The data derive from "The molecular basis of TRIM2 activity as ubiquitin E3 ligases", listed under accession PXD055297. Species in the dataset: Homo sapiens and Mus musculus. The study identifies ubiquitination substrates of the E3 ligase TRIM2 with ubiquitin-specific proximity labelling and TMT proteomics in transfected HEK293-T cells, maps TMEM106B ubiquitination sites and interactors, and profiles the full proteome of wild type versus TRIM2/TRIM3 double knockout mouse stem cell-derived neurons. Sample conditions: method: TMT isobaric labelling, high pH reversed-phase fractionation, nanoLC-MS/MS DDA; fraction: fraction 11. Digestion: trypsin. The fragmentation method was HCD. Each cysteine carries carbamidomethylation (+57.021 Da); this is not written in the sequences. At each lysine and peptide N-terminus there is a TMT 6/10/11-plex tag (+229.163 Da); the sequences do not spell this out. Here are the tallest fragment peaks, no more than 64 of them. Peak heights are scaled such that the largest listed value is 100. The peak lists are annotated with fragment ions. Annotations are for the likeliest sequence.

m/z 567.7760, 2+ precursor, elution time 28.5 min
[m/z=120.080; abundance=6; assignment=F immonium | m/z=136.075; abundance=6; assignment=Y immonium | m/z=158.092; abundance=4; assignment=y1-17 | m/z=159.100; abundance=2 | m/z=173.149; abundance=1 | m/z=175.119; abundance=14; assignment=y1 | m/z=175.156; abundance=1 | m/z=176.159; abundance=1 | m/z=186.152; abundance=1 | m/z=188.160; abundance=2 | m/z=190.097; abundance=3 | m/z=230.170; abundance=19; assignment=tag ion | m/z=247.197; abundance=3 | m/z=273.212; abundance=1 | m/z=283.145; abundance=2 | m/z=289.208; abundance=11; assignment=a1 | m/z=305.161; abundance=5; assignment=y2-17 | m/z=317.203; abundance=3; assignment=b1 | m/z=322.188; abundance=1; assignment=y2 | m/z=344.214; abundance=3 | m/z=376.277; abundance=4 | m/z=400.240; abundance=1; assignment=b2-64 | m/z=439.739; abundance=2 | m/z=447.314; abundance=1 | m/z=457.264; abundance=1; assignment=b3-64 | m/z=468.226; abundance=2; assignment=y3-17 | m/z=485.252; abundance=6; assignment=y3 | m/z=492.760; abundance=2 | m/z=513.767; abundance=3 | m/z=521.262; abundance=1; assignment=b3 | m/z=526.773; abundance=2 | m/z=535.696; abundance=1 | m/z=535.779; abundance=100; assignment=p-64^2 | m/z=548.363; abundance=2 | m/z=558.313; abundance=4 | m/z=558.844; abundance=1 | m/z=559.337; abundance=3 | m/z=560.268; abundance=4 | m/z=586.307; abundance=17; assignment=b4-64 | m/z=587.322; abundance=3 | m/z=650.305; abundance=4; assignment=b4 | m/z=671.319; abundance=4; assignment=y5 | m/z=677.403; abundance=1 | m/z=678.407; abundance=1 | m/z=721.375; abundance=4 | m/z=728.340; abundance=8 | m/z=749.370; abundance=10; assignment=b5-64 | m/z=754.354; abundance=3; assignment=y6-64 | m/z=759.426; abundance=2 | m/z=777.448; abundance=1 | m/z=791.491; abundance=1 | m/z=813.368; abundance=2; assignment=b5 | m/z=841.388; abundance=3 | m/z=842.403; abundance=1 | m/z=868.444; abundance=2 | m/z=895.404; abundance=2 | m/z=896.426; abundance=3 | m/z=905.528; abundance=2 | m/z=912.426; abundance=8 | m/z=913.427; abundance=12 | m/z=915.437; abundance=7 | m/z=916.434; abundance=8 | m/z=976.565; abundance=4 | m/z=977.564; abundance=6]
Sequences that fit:
1) SM[+15.9949]GEYFR, probability 99%
Modifications: oxidation on M2 | Elemental formula: C47[13C]4H76N11[15N]O15S | Calculated monoisotopic mass: 1133.5378 Da | Precursor mass error: -0.3 ppm | Matched intensity: 63% | Bonds covered: 6 of 6 | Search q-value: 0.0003 | Observed mass: 1133.537 Da | Specificity: one end was not made by the enzyme | Order taken from the database: none